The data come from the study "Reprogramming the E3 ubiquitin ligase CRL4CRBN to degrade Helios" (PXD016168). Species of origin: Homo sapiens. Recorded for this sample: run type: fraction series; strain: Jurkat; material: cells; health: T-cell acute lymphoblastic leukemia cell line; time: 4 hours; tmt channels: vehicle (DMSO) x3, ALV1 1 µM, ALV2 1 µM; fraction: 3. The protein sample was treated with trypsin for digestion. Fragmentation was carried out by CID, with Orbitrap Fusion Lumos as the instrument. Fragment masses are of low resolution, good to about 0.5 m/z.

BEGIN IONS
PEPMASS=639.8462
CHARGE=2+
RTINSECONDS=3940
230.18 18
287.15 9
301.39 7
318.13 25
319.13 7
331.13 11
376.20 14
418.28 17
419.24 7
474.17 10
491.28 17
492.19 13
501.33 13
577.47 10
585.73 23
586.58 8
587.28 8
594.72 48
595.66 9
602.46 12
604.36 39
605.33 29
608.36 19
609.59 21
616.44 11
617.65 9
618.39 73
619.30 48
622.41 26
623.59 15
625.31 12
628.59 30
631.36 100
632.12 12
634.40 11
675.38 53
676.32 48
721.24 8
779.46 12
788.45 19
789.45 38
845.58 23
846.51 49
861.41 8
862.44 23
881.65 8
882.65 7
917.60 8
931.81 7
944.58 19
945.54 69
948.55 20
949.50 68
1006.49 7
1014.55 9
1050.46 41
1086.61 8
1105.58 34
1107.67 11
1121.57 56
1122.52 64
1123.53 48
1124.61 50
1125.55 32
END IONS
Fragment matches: 675.38: y6, 604.36: y5 or b3, 318.13: y2-NH3, 845.58: b6, 948.55: y8, 788.45: b5, 944.58: b7, 418.28: b2, 491.28: y4, 331.13: b1, 1086.61: b8-H2O, 587.28: y5-NH3 or b3-NH3, 861.41: y7
Putative peptide: (tmt)-TSWALGVC(cam)R
Confidence: firm
Mods: a TMT 6/10/11-plex tag on the N-terminus and carbamidomethylation on C8
Monoisotopic mass: 1277.6753 Da
Bonds covered: 6 of 8
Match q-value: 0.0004
Neutral mass: 1277.678 Da
Order not fixed by the main ion series: A4-L5, C8-R9